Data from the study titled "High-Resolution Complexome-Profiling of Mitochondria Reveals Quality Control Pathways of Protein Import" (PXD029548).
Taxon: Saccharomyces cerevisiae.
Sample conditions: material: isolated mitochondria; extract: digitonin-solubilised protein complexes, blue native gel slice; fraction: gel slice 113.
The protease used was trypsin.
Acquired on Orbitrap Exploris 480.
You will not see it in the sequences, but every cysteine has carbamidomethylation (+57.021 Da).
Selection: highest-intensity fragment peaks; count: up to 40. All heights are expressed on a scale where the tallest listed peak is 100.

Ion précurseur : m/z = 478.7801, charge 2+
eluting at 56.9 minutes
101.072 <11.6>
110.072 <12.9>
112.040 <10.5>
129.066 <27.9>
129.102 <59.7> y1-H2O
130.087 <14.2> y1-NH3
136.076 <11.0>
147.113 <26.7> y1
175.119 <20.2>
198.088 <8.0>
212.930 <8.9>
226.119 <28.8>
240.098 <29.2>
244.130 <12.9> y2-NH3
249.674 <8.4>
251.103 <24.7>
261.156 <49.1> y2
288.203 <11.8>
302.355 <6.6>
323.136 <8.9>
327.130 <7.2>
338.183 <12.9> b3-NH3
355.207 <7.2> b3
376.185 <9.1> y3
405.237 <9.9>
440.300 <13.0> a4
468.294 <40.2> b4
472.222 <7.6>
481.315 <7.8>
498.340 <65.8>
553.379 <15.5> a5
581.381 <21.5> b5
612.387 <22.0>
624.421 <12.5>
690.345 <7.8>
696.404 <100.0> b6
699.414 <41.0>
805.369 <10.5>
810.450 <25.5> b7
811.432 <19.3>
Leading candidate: [+27.9949]-RGLLIDNK
Conf.: likely